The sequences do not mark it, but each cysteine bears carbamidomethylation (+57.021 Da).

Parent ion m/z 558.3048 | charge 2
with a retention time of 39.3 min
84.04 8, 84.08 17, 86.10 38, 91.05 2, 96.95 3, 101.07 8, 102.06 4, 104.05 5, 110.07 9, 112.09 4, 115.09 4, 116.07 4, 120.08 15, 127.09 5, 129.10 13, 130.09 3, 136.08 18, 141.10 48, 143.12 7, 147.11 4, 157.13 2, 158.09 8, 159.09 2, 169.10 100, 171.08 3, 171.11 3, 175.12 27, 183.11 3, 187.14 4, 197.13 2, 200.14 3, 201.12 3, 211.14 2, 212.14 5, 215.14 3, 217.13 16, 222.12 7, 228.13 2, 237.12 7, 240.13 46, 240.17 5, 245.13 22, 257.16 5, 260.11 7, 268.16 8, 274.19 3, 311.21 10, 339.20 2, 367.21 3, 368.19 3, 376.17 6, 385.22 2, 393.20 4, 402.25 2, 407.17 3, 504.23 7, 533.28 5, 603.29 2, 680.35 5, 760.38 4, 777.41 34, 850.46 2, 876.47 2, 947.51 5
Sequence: APAVPFMQVR, probability 0.99
Formula: C51H82N14O12S
Residues the ladder does not order: A1-P2
Interpreted peaks: 84.04: immonium Q-NH3; 101.07: immonium Q; 104.05: immonium M; 112.09: immonium R-NH3; 120.08: immonium F; 141.10: a2; 143.12: AV-CO internal; 158.09: y1-NH3; 169.10: b2; 171.11: AV internal; 175.12: y1; 197.13: VP internal; 200.14: QV-CO internal; 212.14: a3; 217.13: PF-CO internal; 222.12: b3-H2O; 228.13: QV internal; 240.13: b3; 245.13: PF internal; 257.16: y2-NH3; 260.11: MQ internal; 268.16: PAV internal; 274.19: y2; 311.21: a4; 339.20: b4; 376.17: PFM internal; 385.22: y3-NH3; 402.25: y3; 407.17: FMQ internal; 504.23: PFMQ internal; 533.28: y4; 603.29: PFMQV internal; 680.35: y5; 760.38: y6-NH3; 777.41: y6; 876.47: y7; 947.51: y8

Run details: Digestion of the proteins employed trypsin. Precursor fragmentation: HCD.